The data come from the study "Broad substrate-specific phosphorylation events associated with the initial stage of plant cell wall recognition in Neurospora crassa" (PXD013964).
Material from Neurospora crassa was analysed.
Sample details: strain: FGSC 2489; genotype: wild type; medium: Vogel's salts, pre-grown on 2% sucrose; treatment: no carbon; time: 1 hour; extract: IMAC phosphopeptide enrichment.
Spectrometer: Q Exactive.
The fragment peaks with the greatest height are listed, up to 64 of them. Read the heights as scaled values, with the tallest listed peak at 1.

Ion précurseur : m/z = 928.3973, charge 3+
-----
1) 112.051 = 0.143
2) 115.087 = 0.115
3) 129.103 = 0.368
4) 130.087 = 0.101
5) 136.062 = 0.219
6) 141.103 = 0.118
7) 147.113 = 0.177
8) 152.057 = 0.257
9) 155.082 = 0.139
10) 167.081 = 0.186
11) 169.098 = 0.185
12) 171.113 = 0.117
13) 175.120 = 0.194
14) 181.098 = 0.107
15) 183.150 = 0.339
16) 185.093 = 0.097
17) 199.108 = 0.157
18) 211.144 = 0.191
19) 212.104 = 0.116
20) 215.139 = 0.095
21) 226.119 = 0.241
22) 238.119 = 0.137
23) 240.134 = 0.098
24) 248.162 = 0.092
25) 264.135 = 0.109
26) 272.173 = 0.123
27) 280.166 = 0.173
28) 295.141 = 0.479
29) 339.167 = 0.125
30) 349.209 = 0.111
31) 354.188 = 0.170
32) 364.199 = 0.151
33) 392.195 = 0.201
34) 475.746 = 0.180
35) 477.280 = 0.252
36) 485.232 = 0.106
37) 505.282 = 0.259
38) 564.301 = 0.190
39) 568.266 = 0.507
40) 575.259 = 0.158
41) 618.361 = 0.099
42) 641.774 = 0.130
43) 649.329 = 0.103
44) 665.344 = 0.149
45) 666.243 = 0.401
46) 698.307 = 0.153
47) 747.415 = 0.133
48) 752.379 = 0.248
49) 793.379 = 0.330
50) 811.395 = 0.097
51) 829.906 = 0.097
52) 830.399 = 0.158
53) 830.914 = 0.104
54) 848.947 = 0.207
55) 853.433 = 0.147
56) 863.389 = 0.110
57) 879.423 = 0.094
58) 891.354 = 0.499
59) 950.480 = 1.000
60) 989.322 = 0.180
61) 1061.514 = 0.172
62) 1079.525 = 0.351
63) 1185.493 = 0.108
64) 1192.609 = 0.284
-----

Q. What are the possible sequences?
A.
#1 S[Phospho]QRMT[Phospho]PQPGAS[Phospho]PIIEPTSTSQTTK | 0.99

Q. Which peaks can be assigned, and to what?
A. 147.113 (y(1)); 248.162 (y(2)); 349.209 (y(3)); 564.301 (y(5)); 665.344 (y(6)); 752.379 (y(7)); 853.433 (y(8)); 950.480 (y(9)); 475.746 (y(9)++); 1079.525 (y(10)); 1192.609 (y(11)); 989.322 (b(7)); 129.103 (y(1)-H2O); 130.087 (y(1)-NH3); 1061.514 (y(10)-H2O); 848.947 (y(17)-H3PO4++); 354.188 (b(3)-H3PO4); 485.232 (b(4)-H3PO4); 666.243 (b(5)-H3PO4); 891.354 (b(7)-H3PO4); 226.119 (int PGA)